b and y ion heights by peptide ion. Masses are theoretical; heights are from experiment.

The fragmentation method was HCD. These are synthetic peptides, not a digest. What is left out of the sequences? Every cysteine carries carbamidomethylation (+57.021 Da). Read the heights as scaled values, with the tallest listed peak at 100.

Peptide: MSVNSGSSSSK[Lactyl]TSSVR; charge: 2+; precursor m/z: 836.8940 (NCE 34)
175.119	55	y1
219.080	42	b2
274.187	6	y2
318.148	8	b3
361.219	13	y3
432.191	5	b4
448.251	27	y4
519.223	5	b5
549.299	36	y5
749.415	23	y6
836.447	37	y7
923.479	46	y8
1010.511	61	y9
1097.543	45	y10
1154.565	100	y11
1241.597	88	y12
1312.568	8	b13
1355.640	81	y13
1454.708	6	y14
1541.740	4	y15

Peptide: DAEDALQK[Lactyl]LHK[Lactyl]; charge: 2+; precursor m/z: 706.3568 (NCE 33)
110.071	33	immonium H
187.071	4	b2
316.114	54	b3
431.141	100	b4
469.277	37	y3
502.178	85	b5
669.393	55	y4
743.321	9	b7
910.536	91	y6
981.573	58	y7

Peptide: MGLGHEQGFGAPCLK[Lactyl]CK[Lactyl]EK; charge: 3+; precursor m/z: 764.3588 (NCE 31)
147.113	69	y1
189.069	17	b2
276.155	13	y2
302.153	8	b3
359.175	5	b4
418.713	9	y5^2
476.271	23	y3
479.216	6	b9^2
496.234	10	b5
507.727	4	b10^2
625.276	23	b6
741.360	8	y11^2
753.335	31	b7
810.356	8	b8
949.502	2	y6
957.425	25	b9
1014.446	35	b10
1080.514	2	y18^2
1085.483	100	b11
1109.533	3	y7
1481.713	1	y11

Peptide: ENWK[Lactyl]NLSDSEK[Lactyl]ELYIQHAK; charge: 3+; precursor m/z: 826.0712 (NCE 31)
147.113	30	y1
218.150	21	y2
244.093	49	b2
298.679	2	y5^2
355.209	45	y3
380.211	17	y6^2
430.172	16	b3
436.753	7	y7^2
483.267	35	y4
596.352	50	y5
601.332	23	y9^2
630.288	10	b4
638.278	2	b10^2
709.370	9	y11^2
759.415	100	y6
810.399	41	y13^2
857.415	5	b6
859.399	9	b13^2
866.941	19	y14^2
872.499	53	y7
923.963	18	y15^2
944.447	3	b7
1001.541	51	y8
1024.021	5	y16^2
1117.060	2	y17^2
1146.506	2	b9
1201.658	14	y9
1275.549	8	b10
1417.732	7	y11
1532.759	6	y12

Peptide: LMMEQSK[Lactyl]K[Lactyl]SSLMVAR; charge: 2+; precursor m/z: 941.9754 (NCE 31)
175.119	70	y1
245.132	100	b2
246.156	79	y2
345.224	45	y3
376.172	16	b3
382.210	2	y7^2
476.265	60	y4
482.268	9	y8^2
505.215	12	b4
582.326	7	y9^2
589.349	27	y5
625.842	2	y10^2
676.381	29	y6
689.872	9	y11^2
754.393	9	y12^2
763.413	92	y7
819.401	3	b13^2
819.913	4	y13^2
885.433	13	y14^2
920.422	6	b7
963.529	64	y8
1163.645	23	y9
1250.677	62	y10
1378.736	10	y11
1507.778	3	y12

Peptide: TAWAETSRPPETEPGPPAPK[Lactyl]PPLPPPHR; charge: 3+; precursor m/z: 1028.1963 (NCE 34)
173.092	12	b2
175.119	47	y1
302.172	18	y5^2
359.171	12	b3
430.208	10	b4
455.767	44	y8^2
506.283	14	y4
603.336	66	y5
604.351	31	y10^2
716.420	20	y6
736.922	41	y13^2
813.473	24	y7
813.959	11	y15^2
903.432	35	b8
910.526	100	y8
1207.695	94	y10
1327.190	9	y24^2
1375.784	34	y12
1456.670	51	b13
1610.745	32	b15
1626.911	12	y15
1875.887	11	b18

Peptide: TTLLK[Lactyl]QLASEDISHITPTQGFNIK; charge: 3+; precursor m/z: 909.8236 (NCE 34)
147.113	29	y1
203.103	41	b2
260.197	18	y2
316.187	53	b3
374.240	18	y3
429.271	21	b4
521.308	9	y4
578.330	27	y5
579.324	10	b10^2
628.343	10	y11^2
629.387	11	b5
671.859	5	y12^2
706.388	11	y6
728.401	5	y13^2
785.915	6	y14^2
807.436	8	y7
850.436	5	y15^2
893.952	19	y16^2
904.489	100	y8
929.471	36	y17^2
986.013	40	y18^2
1005.536	96	y9
1050.042	21	y19^2
1118.620	45	y10
1150.100	28	y20^2
1206.642	10	y21^2
1255.679	24	y11
1342.711	38	y12
1455.795	7	y13
1570.822	9	y14
1786.897	6	y16

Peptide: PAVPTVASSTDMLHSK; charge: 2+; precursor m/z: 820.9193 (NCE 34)
147.113	15	y1
169.097	100	b2
268.166	32	b3
371.204	8	y3
484.288	7	y4
615.328	11	y5
687.340	12	y13^2
1005.467	21	y9
1076.504	29	y10
1373.673	72	y13

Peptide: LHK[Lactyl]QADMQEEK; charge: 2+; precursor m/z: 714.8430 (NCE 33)
147.113	22	y1
251.150	100	b2
276.155	23	y2
451.266	41	b3
650.362	17	b5
658.301	70	y10^2
664.297	38	y5
765.389	20	b6
850.361	28	y7
978.420	32	y8
1178.536	85	y9

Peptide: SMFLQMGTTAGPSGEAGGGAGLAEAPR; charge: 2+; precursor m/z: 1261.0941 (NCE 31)
175.119	28	y1
219.080	15	b2
272.172	100	y2
343.209	62	y3
366.148	84	b3
472.251	35	y4
479.232	30	b4
543.289	28	y5
578.291	14	y13^2
607.291	12	b5
650.318	2	y15^2
656.373	10	y6
713.394	35	y7
727.355	10	y17^2
738.331	15	b6
762.874	10	y18^2
795.353	5	b7
813.398	15	y19^2
841.453	2	y9
896.400	10	b8
898.474	22	y10
955.496	42	y11
957.952	9	y22^2
1021.982	4	y23^2
1026.533	28	y12
1068.485	5	b10
1078.524	4	y24^2
1125.507	5	b11
1155.575	2	y13
1212.597	18	y14
1217.578	5	y26^2
1299.629	10	y15
1309.592	2	b13
1396.682	53	y16
1453.703	69	y17
1524.740	42	y18
1625.788	20	y19
1726.835	3	y20
1737.757	5	b19
1783.857	25	y21
1808.794	2	b20